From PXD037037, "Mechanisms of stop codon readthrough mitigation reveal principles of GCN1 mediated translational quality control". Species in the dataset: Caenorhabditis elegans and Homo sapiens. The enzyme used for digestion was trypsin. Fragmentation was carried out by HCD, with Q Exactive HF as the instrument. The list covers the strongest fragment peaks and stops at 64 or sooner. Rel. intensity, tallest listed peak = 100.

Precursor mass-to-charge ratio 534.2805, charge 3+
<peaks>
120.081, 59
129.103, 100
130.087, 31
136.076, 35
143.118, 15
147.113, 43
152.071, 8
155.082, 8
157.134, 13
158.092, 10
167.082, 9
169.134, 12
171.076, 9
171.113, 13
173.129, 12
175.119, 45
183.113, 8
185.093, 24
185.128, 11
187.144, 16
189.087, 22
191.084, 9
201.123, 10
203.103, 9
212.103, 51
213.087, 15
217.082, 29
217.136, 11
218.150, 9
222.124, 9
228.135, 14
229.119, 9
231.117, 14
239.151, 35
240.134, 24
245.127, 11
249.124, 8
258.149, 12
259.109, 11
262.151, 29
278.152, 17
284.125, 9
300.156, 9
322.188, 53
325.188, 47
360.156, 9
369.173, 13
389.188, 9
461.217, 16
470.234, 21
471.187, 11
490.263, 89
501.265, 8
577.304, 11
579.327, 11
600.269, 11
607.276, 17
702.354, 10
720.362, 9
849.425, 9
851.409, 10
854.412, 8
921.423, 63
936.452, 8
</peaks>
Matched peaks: y1 +R at 175.119, y2 +F at 322.188, y5 2+ +HYD at 369.173, y7 +PS at 921.423, y7 2+ at 461.217, y1-NH3 at 158.092, b2-H2O at 239.151, b2-NH3 at 240.134, b2-H2O 2+ at 120.081, int(PNL) at 325.188, Y immonium at 136.076
Sequence: QKPNLVPSHYDFR
Estimated confidence: 90%
Other contenders: none
PTMs: none
Chemical formula: C73H109N21O20
Bonds covered: 4 of 12
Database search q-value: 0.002
From protein: COX5B-domain-containing protein (cox-5b, P90849)
Measured neutral mass: 1599.820 Da
Residues whose order the peaks leave open: Q1-V6, P7-S8, H9-D11